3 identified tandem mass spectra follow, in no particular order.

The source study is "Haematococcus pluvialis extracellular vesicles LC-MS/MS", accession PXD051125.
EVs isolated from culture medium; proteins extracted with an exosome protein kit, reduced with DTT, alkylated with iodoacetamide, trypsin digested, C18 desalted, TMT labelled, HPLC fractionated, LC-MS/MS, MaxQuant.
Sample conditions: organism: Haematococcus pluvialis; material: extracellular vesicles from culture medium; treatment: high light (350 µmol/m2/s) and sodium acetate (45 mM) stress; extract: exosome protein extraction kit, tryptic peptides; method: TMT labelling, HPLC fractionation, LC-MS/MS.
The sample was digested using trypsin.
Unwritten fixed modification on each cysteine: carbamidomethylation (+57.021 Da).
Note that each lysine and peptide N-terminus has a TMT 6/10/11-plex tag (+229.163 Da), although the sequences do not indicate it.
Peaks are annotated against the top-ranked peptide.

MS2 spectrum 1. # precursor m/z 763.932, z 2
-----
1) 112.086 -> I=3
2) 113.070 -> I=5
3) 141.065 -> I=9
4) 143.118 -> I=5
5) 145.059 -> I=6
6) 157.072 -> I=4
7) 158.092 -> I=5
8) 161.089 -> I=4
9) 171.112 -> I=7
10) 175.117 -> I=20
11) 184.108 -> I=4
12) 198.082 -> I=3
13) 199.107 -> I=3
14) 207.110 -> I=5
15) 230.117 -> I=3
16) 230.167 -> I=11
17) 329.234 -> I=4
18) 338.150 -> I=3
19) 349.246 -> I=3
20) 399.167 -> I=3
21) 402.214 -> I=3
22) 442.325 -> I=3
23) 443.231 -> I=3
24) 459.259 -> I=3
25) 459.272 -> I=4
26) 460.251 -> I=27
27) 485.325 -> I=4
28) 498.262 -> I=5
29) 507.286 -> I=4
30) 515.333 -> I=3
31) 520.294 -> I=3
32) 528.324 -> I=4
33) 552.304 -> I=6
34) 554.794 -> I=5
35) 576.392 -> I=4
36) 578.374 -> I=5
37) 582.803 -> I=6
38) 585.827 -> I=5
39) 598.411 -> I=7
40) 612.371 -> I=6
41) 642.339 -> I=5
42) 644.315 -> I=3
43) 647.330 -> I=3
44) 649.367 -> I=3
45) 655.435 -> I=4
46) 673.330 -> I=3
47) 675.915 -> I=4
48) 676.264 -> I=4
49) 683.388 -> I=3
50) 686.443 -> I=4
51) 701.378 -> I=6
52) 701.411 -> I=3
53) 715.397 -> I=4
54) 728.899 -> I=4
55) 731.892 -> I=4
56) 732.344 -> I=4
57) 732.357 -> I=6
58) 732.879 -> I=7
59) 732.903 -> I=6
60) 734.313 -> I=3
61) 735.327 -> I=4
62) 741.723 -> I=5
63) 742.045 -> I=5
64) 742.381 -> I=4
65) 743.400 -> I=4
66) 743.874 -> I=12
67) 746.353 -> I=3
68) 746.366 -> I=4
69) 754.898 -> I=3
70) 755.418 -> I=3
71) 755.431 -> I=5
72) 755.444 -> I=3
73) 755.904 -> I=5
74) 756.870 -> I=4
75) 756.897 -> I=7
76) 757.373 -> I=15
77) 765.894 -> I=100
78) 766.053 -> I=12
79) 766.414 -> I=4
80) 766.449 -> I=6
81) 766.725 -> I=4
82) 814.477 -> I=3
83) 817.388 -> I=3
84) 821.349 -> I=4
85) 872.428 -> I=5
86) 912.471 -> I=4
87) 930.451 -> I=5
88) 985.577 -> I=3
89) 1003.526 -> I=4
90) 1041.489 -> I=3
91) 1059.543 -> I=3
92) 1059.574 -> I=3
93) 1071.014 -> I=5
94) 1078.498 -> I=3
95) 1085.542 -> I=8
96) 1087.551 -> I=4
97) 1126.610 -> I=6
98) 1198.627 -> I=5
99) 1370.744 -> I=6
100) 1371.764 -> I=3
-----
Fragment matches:
ion	m/z
imm R-NH3	112.086
y1-NH3	158.092
y1	175.117
b1	329.234
b2	442.325
b4	598.411
b5	655.435
y6	701.378
p-NH3++	755.418
y9	872.428
y12	1085.542
y13	1198.627
Best candidate: VIGVGGGGNNALNR, probable, 90%
Residues the ladder does not order: G3-V4, N9-N13

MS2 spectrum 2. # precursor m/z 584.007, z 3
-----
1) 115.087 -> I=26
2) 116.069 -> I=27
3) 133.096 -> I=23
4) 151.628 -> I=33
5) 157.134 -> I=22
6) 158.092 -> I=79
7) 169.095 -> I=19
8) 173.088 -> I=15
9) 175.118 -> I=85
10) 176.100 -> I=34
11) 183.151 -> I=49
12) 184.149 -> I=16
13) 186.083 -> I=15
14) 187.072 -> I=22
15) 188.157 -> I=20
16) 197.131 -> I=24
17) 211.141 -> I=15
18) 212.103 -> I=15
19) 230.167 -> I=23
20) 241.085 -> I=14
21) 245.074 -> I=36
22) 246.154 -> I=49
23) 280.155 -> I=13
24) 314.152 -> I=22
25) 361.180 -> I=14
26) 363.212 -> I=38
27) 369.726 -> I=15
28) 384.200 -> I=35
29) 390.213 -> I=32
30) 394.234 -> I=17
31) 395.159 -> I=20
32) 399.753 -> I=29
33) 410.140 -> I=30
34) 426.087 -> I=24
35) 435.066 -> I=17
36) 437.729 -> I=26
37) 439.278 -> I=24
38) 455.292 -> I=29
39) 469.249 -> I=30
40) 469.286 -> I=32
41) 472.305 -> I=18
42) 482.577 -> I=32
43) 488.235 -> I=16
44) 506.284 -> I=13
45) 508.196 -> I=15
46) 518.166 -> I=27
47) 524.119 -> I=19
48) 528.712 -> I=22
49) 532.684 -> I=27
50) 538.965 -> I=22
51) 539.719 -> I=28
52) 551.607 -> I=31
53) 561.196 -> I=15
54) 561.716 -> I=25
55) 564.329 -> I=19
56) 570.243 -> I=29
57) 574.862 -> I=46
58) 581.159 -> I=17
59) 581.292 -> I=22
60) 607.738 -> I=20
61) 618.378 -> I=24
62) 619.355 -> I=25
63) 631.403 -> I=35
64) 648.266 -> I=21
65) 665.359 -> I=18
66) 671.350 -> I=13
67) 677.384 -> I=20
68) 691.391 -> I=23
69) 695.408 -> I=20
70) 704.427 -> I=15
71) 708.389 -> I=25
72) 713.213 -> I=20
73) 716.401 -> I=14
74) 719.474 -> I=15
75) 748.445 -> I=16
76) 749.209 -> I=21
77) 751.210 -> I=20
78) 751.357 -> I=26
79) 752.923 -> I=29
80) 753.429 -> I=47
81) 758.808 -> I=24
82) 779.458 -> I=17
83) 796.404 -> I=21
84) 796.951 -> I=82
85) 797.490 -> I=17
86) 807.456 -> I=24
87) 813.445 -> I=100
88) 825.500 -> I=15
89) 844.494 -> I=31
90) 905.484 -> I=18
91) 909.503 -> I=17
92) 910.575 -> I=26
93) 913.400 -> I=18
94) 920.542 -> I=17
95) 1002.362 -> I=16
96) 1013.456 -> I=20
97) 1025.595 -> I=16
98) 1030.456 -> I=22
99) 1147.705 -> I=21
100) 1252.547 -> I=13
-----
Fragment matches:
ion	m/z
y1-NH3	158.092
y1	175.118
cleaved tag	230.167
y2	246.154
y3	361.180
b4++	363.212
b6++	469.286
b10++	695.408
b4-NH3	708.389
y6	716.401
b11++	752.923
b11++ isotope	753.429
b12-H2O++	779.458
y7-NH3	796.404
b5-NH3	807.456
y7	813.445
y8-NH3	909.503
b6-NH3	920.542
y9	1025.595
b8	1147.705
Best candidate: QRPNVIPIIEDAR, confident, 98%
From protein: rRNA 2'-O-methyltransferase fibrillarin (HaLaN_00783, A0A699Y805)
Protein positions: 4-16
Residues the ladder does not order: Q1-N4, V5-I6, I9-E10

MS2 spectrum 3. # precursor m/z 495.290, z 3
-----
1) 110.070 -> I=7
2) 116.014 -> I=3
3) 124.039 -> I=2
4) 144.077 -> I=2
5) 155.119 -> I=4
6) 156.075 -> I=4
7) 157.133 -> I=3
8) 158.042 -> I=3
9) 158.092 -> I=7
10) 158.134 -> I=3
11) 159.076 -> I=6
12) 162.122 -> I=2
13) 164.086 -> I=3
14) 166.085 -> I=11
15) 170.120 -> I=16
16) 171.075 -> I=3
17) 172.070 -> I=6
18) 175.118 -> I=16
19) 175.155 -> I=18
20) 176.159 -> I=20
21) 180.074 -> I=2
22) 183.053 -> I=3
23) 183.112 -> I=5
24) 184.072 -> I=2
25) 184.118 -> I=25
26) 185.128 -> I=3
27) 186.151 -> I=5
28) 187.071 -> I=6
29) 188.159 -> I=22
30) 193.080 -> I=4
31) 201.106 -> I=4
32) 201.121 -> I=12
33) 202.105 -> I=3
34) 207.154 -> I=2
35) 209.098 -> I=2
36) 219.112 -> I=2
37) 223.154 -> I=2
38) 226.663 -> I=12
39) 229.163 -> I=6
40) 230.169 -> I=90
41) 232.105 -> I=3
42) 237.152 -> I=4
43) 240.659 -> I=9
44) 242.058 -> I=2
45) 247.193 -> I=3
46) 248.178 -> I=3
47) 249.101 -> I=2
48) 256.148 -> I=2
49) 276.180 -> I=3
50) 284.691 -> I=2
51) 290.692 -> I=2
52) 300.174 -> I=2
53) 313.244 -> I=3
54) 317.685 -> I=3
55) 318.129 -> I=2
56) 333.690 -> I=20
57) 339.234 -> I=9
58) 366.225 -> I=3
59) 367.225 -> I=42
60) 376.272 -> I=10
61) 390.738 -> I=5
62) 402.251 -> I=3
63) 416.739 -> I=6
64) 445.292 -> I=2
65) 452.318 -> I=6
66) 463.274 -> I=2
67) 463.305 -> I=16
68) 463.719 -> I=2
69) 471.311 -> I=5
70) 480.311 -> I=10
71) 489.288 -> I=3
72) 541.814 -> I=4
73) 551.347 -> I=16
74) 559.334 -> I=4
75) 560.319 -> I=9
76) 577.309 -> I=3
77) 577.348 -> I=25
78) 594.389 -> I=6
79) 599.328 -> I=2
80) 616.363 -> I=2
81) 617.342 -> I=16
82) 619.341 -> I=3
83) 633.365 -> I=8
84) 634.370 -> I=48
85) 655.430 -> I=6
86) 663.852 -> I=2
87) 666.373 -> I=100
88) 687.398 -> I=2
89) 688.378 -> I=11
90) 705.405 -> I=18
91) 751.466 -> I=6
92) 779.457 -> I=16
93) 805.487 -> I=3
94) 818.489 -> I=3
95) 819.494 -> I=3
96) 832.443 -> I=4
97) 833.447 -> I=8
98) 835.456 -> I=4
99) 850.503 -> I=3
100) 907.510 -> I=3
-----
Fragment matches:
ion	m/z
imm H	110.070
int. GN-CO	144.077
int. IA-CO	157.133
int. AD-CO	159.076
int. GN	172.070
b1++	184.118
int. IA	185.128
int. AD	187.071
y2-H2O++	223.154
cleaved tag	230.169
b2++	240.659
b3++	276.180
y4++	317.685
b4++	333.690
a1	339.234
b1	367.225
y1	376.272
y2-H2O	445.292
a2	452.318
y2	463.305
b2	480.311
p-H2O+++	489.288
b3	551.347
y3-H2O	559.334
y3-NH3	560.319
y3	577.348
y4-H2O	616.363
y4-NH3	617.342
y4	634.370
b4	666.373
y5-H2O	687.398
y5-NH3	688.378
y5	705.405
a5	751.466
b5	779.457
y6	818.489
b7	907.510
Best candidate: HIADLAGNSK, confident, 99%
From protein: phosphopyruvate hydratase (HaLaN_24834, A0A699ZXB8)
Protein positions: 176-185
Residues the ladder does not order: none